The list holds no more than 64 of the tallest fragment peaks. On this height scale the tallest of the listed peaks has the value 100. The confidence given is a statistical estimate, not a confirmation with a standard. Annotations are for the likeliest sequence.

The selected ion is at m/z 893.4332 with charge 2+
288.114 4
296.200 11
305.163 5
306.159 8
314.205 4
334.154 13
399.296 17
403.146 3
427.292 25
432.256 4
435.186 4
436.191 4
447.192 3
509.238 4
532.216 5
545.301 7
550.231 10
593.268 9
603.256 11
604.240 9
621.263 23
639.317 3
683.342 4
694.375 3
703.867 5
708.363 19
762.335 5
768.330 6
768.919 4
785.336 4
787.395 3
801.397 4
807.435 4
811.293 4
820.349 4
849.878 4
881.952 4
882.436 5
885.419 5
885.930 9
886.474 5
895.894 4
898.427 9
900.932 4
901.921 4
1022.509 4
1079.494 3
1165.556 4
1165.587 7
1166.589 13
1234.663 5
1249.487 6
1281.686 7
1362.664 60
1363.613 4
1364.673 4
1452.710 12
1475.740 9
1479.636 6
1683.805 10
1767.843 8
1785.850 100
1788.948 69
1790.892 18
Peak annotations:
545.301	y5
708.363	y6
807.435	y7
1165.587	y10
683.342	y12++
1452.710	y13
334.154	b2
550.231	b4
621.263	b5
532.216	b4-H2O
603.256	b5-H2O
306.159	a2
593.268	a5
1785.850	parent
Leading candidate: WFSEAPFNVYAAQQK
Est. probability: 99%
Other candidates: -
Modifications: none; Elemental formula: C85H116N20O23; Calculated mass: 1784.8522 Da; Mass error: -0.2 ppm; Explained intensity: 35%; Cleavages seen: 7 of 14; Protein: Mitochondrial import inner membrane translocase subunit TIM44 (TIM44, Q01852); Location: 316-330

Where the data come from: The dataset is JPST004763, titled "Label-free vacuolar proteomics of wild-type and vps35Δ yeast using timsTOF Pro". The analysed material came from Saccharomyces cerevisiae. Sample conditions: strain: BY4741; material: isolated vacuoles; genotype: vps35 deletion; time: stationary phase. Digestion protease: trypsin. Instrument for these spectra: timsTOF Pro.